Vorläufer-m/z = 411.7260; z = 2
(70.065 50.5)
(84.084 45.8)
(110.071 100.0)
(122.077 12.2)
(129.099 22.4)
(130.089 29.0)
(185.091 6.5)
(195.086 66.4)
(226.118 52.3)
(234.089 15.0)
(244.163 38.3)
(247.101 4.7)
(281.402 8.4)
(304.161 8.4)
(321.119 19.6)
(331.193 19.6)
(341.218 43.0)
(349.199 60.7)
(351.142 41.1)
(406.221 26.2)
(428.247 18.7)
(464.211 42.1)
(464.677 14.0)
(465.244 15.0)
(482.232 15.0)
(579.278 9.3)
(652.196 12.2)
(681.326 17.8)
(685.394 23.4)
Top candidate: HGSISPPK
Assignment confidence: very strong, 99%
Other possibilities: none
Formula: C36H59N11O11 | Precursor mass error: -2.6 ppm | Explained intensity: 47% | Bonds covered: 5 of 7 | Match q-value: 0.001 | Protein match: Multiple inositol polyphosphate phosphatase 1 (100578307, A0A7M7G9X0)
Peak assignments:
  244.163 y2
  341.218 y3
  428.247 y4
  685.394 y7
  195.086 b2
  482.232 b5
  579.278 b6
  129.099 y1-H2O
  185.091 int. SP
  70.065 imm(P)
  110.071 imm(H)

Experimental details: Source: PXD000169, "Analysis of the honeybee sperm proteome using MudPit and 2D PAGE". The material is from Apis mellifera. Digestion was done with trypsin.